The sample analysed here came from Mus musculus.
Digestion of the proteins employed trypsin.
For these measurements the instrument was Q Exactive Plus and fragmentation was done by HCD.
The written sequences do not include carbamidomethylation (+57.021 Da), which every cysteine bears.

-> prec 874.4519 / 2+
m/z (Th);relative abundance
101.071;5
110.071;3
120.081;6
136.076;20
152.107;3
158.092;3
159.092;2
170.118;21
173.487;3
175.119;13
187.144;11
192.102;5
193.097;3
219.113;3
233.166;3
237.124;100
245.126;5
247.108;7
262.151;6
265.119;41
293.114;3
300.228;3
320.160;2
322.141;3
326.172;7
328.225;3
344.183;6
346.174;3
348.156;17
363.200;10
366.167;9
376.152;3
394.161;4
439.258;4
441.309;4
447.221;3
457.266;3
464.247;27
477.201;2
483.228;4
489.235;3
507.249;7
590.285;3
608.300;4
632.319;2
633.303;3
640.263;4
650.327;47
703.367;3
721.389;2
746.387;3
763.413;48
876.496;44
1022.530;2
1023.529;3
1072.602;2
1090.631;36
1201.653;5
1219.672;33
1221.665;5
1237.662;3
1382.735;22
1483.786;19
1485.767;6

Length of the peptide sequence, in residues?
13 residues long.

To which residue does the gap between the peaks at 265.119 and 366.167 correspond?
The separation is 101.048, consistent with threonine (T) at residue mass 101.048.

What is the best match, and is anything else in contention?
TYTYEK(+86.04)LLWTTSR, 90%

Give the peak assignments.
136.076 → immonium Y
158.092 → y1-NH3
159.092 → immonium W
175.119 → y1
237.124 → a2
245.126 → y2-NH3
247.108 → b2-H2O
262.151 → y2
265.119 → b2
293.114 → int. YE
300.228 → int. K(+86.04)L-CO
326.172 → int. EK(+86.04)-H2O
328.225 → int. K(+86.04)L
344.183 → int. EK(+86.04)
346.174 → y3-NH3
348.156 → b3-H2O
363.200 → y3
366.167 → b3
376.152 → int. TYE-H2O
394.161 → int. TYE
439.258 → int. EK(+86.04)L-H2O
441.309 → int. K(+86.04)LL
447.221 → y4-NH3
457.266 → int. EK(+86.04)L
464.247 → y4
489.235 → int. YEK(+86.04)-H2O
507.249 → int. YEK(+86.04)
632.319 → y5-H2O
633.303 → y5-NH3
640.263 → b5-H2O
650.327 → y5
746.387 → y6-NH3
763.413 → y6
876.496 → y7
1090.631 → y8
1201.653 → y9-H2O
1219.672 → y9
1382.735 → y10
1483.786 → y11

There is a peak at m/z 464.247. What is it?
Assignment for m/z 464.247: y4, i.e. the last 4 residues (TTSR), charge 1+.